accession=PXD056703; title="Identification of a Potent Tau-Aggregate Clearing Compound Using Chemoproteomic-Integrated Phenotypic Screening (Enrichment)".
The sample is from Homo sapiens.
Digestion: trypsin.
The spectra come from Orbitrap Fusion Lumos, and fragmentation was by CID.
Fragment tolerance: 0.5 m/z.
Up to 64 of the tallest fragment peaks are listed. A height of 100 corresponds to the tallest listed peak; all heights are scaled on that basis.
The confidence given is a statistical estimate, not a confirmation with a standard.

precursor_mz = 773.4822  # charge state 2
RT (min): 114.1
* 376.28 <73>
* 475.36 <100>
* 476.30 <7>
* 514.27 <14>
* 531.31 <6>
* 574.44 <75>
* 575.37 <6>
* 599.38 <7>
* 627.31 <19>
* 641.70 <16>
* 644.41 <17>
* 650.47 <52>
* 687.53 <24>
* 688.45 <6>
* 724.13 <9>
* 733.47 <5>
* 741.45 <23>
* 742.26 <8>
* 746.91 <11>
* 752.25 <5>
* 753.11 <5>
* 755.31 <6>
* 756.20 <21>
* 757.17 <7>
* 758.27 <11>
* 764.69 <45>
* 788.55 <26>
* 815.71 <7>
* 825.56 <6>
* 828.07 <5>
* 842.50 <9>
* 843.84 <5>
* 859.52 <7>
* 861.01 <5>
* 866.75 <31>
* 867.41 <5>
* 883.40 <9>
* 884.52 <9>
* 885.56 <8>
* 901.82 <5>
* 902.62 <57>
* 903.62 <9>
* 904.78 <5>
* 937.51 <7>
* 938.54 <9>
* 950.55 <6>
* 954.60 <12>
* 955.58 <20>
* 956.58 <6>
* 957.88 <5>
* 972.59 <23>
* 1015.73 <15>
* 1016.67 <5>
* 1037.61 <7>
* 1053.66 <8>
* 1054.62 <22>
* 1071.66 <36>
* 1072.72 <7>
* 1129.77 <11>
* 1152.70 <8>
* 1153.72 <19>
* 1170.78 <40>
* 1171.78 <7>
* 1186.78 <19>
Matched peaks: y1 = 376.28, y2 = 475.36, y2 M+1 = 476.30, b5-NH3 = 514.27, b5 = 531.31, y3 = 574.44, y3 M+1 = 575.37, b6-NH3 = 627.31, b6 = 644.41, y10 2+ = 650.47, y4 = 687.53, y4 M+1 = 688.45, y11 2+ = 724.13, b7-NH3 = 741.45, b7-NH3 M+1 = 742.26, prec-H2O 2+ = 764.69, y5 = 788.55, b8-NH3 = 842.50, b8 = 859.52, y6 = 902.62, y6 M+1 = 903.62, b9-H2O = 954.60, b9-NH3 = 955.58, b9-NH3 M+1 = 956.58, b9 = 972.59, y7 = 1015.73, y7 M+1 = 1016.67, b10-H2O = 1053.66, b10-NH3 = 1054.62, b10 = 1071.66, b10 M+1 = 1072.72, y8 = 1129.77, b11-H2O = 1152.70, b11-NH3 = 1153.72, b11 = 1170.78, b11 M+1 = 1171.78, y9 = 1186.78
Suggested sequence: VFIGNLNTLVVK[TMT6plex]
Estimated probability: 0.99
Alternatives: none in contention
Elemental formula: C70[13C]4H125N16[15N]O18 | Precursor mass error: +0.4 ppm | Share of listed intensity explained: 79% | Bond coverage: 11 of 11 | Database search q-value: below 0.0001 | Order not shown by the fragments: none